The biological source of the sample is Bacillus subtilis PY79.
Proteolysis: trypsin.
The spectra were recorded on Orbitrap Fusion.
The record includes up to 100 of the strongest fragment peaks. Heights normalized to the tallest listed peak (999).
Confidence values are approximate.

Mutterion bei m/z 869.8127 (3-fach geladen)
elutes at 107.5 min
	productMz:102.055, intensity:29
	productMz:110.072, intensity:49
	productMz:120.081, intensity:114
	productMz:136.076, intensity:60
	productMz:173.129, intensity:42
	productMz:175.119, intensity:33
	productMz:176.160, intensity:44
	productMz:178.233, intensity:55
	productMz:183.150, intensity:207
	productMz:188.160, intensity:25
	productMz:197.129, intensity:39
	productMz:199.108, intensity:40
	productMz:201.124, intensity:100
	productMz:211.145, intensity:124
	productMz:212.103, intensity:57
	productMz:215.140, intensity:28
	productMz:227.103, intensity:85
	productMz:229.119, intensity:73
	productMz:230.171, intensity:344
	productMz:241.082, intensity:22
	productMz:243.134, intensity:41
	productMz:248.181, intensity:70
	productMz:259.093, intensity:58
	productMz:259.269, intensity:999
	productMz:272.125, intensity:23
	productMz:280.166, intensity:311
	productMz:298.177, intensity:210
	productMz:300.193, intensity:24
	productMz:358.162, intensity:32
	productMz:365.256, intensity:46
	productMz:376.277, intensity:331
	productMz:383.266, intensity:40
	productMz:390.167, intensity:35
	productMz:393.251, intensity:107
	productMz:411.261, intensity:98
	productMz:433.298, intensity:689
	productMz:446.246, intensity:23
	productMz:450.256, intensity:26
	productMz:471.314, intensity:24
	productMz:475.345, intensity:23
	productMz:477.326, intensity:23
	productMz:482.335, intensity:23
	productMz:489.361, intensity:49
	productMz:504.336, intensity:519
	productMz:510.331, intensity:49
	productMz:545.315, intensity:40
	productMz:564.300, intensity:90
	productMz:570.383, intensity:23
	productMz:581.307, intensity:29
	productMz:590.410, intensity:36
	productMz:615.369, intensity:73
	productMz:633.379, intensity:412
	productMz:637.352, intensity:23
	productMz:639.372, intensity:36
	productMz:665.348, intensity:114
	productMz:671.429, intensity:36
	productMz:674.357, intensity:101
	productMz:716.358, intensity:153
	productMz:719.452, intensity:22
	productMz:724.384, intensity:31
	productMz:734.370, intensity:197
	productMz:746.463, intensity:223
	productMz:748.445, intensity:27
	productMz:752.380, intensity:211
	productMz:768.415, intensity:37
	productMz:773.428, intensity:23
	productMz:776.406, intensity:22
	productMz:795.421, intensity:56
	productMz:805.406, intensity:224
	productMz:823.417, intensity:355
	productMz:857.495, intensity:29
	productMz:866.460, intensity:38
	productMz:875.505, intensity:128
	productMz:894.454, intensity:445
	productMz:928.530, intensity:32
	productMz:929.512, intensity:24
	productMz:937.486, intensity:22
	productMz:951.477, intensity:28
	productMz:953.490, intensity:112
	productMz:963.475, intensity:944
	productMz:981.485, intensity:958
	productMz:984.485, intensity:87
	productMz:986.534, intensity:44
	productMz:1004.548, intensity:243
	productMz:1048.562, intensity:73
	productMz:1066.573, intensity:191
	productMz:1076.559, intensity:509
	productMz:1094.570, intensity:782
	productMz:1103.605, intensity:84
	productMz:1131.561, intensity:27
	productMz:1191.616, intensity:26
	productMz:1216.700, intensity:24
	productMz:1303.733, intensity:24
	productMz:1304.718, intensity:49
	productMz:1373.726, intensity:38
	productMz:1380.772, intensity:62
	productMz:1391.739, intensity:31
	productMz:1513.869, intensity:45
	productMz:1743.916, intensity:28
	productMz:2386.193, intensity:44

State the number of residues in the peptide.
A total of 21 residues.

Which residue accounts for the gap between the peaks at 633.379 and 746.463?
For a gap of 113.084, the match is leucine or isoleucine (L/I), with residue mass 113.084.

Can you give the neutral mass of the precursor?
2606.416 Da, from (m/z − 1.00728) × 3.

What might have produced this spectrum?
[+229.1629]-YGNTSAASIPISLVEELEAGK[+229.1629]
Probability correct: 99%

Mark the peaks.
y1 376.277, y2 433.298, y3 504.336, y4 633.379, y5 746.463, y6 875.505, y7 1004.548, y9 1216.700, y10 1303.733, y12 1513.869, y14^2+ 857.495, y16^2+ 928.530, b2 450.256, b3 564.300, b4 665.348, b5 752.380, b6 823.417, b7 894.454, b8 981.485, b9 1094.570, b10 1191.616, b11 1304.718, b12 1391.739, y4-H2O 615.369, y7-H2O 986.534, b5-H2O 734.370, b6-H2O 805.406, b8-H2O 963.475, b9-H2O 1076.559, b12-H2O 1373.726, a4 637.352, a5 724.384, a6 795.421, a7 866.460, a8 953.490, a9 1066.573, internal SI-CO 173.129, internal IP-CO 183.150, internal SI 201.124, internal IP 211.145, internal EL-CO 215.140, internal VE 229.119, internal EE-H2O 241.082, internal EL 243.134, internal EE 259.093, internal SIP-H2O 280.166, internal SIP 298.177, internal SLV 300.193, internal VEE 358.162, internal SIPI 411.261, internal PISLV 510.331, internal PISLVE 639.372, imm(E) 102.055, imm(Y) 136.076, tag ion 230.171

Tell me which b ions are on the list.
b2, b3, b4, b5, b6, b7, b8, b9, b10, b11 and b12.

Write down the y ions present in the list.
y1, y2, y3, y4, y5, y6, y7, y9, y10, y12, y14 and y16.

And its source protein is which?
Beta-ketoacyl-[acyl-carrier-protein] synthase III 1 (fabHA, O34746), residues 265 to 285.

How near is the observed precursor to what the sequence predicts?
With a calculated m/z of 869.8142, the error comes to -1.8 ppm.